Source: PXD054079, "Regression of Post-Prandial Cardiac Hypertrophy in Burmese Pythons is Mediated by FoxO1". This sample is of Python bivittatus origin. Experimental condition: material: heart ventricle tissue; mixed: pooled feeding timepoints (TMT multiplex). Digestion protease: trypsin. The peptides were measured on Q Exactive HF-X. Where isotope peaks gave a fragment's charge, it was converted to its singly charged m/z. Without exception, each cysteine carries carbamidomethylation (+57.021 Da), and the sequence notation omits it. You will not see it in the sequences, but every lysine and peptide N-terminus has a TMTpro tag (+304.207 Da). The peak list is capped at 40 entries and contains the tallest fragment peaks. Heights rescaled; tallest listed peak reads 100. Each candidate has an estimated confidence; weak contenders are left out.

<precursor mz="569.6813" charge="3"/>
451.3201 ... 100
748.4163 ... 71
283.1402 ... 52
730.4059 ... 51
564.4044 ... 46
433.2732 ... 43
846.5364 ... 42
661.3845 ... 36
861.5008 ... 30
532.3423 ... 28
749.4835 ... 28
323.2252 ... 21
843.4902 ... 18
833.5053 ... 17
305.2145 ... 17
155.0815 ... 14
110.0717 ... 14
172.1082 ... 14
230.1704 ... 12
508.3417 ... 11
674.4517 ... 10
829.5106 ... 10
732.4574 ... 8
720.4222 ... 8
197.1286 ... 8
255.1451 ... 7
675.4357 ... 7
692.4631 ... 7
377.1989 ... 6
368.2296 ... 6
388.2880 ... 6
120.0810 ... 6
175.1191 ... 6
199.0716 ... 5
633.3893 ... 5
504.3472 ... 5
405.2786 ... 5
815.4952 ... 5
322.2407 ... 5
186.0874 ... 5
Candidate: QVESLPGQIK
Assignment confidence: firm, 99%
Formula: C64[13C]14H133N15[15N]4O22; Precursor error: -0.2 ppm; Share of listed intensity explained: 83%; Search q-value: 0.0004; From protein: SUN domain-containing protein 2-like (LOC103056153, A0A9F3QS60); Position in protein: 435-444; Species: Python bivittatus; Neutral mass: 1706.022 Da
Fragment matches:
155.0815  internal PG
186.0874  internal GQ
283.1402  internal PGQ
305.2145  intact tag
405.2786  a1
433.2732  b1
451.3201  y1
504.3472  a2
532.3423  b2
564.4044  y2
633.3893  a3
661.3845  b3
674.4517  y3-H2O
675.4357  y3-NH3
692.4631  y3
720.4222  a4
730.4059  b4-H2O
732.4574  y4-NH3
748.4163  b4
749.4835  y4
829.5106  y5-NH3
833.5053  a5
843.4902  b5-H2O
846.5364  y5
861.5008  b5